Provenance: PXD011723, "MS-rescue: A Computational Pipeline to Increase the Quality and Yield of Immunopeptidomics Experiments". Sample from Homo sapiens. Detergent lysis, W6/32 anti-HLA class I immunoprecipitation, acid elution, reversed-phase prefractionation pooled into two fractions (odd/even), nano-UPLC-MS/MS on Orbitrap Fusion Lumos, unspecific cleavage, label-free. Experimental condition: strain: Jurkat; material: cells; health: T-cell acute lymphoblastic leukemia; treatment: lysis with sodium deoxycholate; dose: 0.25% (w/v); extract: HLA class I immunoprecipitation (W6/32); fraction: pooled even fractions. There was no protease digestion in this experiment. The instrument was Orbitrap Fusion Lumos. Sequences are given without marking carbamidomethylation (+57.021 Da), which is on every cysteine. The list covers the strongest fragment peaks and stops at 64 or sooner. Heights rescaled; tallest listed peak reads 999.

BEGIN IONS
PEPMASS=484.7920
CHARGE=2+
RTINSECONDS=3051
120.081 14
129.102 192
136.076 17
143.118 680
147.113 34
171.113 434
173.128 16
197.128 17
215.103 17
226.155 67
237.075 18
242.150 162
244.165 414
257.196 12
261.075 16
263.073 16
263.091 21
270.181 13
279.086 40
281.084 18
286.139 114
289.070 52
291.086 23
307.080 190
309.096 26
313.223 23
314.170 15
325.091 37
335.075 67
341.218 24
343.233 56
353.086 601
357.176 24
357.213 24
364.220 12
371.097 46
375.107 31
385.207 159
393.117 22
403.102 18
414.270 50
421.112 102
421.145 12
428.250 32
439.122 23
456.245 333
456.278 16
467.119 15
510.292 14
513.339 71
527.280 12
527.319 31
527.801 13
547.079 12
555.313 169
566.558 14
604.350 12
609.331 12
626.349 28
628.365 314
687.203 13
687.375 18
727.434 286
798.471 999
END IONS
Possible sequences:
1. AVAVDVAVPK (very high, 99%)
Calculated mass: 967.5702 Da
Intensity explained: 74%
Cleavages seen: 8 of 9
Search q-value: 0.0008
From protein: Hydroxyacylglutathione hydrolase-like protein (HAGHL, Q6PII5)
Location: 25-34
Protein's organism: Homo sapiens
Order taken from the database: A1-V2
Ion assignments: [(129.10, "y1-H2O"), (143.12, "a2"), (147.11, "y1"), (171.11, "b2"), (197.13, "VP internal"), (215.10, "VD internal"), (226.16, "y2-H2O"), (242.15, "b3"), (244.17, "y2"), (270.18, "VAV internal"), (286.14, "AVD internal"), (313.22, "a4"), (314.17, "VDV internal"), (341.22, "b4"), (343.23, "y3"), (364.22, "y7++"), (385.21, "VAVD internal"), (414.27, "y4"), (428.25, "a5"), (456.25, "b5"), (513.34, "y5"), (527.32, "a6"), (555.31, "b6"), (626.35, "b7"), (628.37, "y6"), (727.43, "y7"), (798.47, "y8")]